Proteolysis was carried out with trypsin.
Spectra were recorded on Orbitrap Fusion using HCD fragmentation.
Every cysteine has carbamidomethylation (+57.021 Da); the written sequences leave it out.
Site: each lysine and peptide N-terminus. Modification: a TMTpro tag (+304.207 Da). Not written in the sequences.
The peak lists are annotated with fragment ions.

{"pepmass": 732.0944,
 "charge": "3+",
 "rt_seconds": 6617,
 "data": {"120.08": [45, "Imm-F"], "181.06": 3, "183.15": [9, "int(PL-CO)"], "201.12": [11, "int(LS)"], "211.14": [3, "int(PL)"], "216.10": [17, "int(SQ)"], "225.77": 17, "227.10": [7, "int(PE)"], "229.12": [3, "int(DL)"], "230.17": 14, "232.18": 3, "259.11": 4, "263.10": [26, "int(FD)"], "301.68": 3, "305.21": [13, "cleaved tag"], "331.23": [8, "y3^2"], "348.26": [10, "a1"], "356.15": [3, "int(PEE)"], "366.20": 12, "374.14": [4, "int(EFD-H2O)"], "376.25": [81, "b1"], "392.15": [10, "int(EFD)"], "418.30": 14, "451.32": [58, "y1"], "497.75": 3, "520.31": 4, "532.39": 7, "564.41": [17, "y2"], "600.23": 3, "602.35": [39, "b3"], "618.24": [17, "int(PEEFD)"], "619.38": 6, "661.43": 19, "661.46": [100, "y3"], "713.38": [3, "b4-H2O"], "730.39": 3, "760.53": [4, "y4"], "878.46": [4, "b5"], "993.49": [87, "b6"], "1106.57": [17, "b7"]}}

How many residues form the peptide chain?
Number of residues: 14.

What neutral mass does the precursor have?
Taking the proton mass 1.00728 off the m/z and then multiplying by 3 gives 2193.261 Da.

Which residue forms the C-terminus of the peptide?
Lysine, i.e. K.

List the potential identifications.
- APEEFDLLSQVPLK | confident

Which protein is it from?
Trimethyllysine dioxygenase, mitochondrial (Tmlhe, Q91ZW6), residues 285 to 298.